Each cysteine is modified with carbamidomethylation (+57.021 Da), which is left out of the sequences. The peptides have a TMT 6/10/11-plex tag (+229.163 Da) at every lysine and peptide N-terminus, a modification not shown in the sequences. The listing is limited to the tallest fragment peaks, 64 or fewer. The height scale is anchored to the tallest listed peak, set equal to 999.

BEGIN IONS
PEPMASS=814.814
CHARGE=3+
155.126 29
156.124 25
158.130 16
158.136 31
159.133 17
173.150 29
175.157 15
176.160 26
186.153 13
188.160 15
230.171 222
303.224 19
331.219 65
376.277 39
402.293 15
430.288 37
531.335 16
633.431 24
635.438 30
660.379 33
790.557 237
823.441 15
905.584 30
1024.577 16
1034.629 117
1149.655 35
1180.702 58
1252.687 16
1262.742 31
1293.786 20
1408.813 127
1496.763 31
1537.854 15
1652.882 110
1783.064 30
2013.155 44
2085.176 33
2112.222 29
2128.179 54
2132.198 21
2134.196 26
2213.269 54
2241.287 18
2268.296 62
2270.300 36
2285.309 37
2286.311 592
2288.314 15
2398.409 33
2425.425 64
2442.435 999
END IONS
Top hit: TVTEYKIDEDGKK - firm, 99%
Modifications: only the fixed ones; Formula: C98[13C]16H188N20[15N]4O33; From protein: Eukaryotic translation initiation factor 3 subunit G (EIF3G, O75821); Location: 66-78; Organism: Homo sapiens; Neutral mass: 2441.420 Da
Peak labels:
y(1)	376.28
y(3)	790.56
y(4)	905.58
y(5)	1034.63
y(6)	1149.66
y(7)	1262.74
y(9)	1783.06
y(11)	2013.16
y(12)	2112.22
b(1)	331.22
b(2)	430.29
b(3)	531.34
b(4)	660.38
b(5)	823.44
b(6)	1180.70
b(7)	1293.79
b(8)	1408.81
b(9)	1537.85
b(10)	1652.88
a(1)	303.22
a(2)	402.29
precursor	2442.44
intact tag	230.17

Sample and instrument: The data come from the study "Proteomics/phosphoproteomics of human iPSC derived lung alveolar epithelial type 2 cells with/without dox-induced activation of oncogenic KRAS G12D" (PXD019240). Sample origin: Homo sapiens. Sample conditions: strain: iPSC line with NKX2-1 GFP and SFTPC tdTomato reporters; material: iPSC-derived alveolar epithelial type 2 cells; genotype: doxycycline-inducible KRAS G12D in AAVS1; extract: whole proteome; tmt mix: doxycycline vs vehicle. The sample was digested using trypsin. Instrument for these spectra: Q Exactive HF-X. Fragments with a clear isotope pattern were recalculated as singly charged ions.